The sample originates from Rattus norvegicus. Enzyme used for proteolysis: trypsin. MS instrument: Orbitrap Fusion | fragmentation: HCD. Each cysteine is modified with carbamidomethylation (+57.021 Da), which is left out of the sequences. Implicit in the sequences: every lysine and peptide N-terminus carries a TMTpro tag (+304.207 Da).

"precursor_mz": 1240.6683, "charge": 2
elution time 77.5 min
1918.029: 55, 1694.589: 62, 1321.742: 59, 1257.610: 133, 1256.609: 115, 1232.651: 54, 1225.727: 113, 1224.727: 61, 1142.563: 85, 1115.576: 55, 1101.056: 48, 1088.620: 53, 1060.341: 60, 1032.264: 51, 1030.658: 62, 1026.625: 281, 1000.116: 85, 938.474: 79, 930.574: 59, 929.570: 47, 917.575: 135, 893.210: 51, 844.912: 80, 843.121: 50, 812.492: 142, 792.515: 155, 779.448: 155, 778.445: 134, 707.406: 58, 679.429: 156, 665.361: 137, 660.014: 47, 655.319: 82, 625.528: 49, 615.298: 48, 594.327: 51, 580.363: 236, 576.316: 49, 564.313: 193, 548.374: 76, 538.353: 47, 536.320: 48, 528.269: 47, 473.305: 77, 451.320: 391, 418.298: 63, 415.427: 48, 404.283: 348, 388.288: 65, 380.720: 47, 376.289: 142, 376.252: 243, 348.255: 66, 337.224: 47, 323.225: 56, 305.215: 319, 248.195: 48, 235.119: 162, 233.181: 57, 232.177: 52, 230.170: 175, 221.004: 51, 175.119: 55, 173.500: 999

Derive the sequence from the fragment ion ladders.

The 2+ precursor ion, m/z 1240.6683, has neutral mass 2479.322 Da.

y ladder (C-terminus first), start = water + proton (19.018):
y1 451.320: +432.302 = K(+304.21)
y2 580.363: +129.043 = E
y3 679.429: +99.066 = V
y4 792.515: +113.086 = L/I
y5 929.570: +137.055 = H
y6 1026.625: +97.055 = P
y8 1224.727: +198.102 = a gap consistent with P + T
The last y ion falls 1255.60 short of MH+, which corresponds to an unassigned stretch

b series, read from the N-terminus, beginning at a proton (1.007):
b1 404.283: +403.276 = V with the terminal +304.21
b2 564.313: +160.030 = C(+57.02)
b3 665.361: +101.048 = T
b4 778.445: +113.084 = L/I
b5 938.474: +160.029 = C(+57.02)
b7 1142.563: +204.089 = a gap consistent with F + G
b8 1256.609: +114.046 = N

Sequence with mass gaps: VCTLC[204.089]N[198.102]PHLVEK. L = Leu or Ile.

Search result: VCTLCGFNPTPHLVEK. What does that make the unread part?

204.089: GF, 204.090 by calculation
198.102: PT, 198.100 by calculation
Calculated mass 2479.321 Da; observed 2479.322 Da.

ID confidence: very strong
Ions assigned:
305.215	cleaved tag
376.289	a1
404.283	b1
451.320	y1
536.320	a2
564.313	b2
576.316	int PHLVE
580.363	y2
665.361	b3
679.429	y3
778.445	b4
792.515	y4
844.912	b12^2
929.570	y5
938.474	b5
1026.625	y6
1142.563	b7
1224.727	y8
1256.609	b8
1257.610	b8 iso1
1321.742	y9-NH3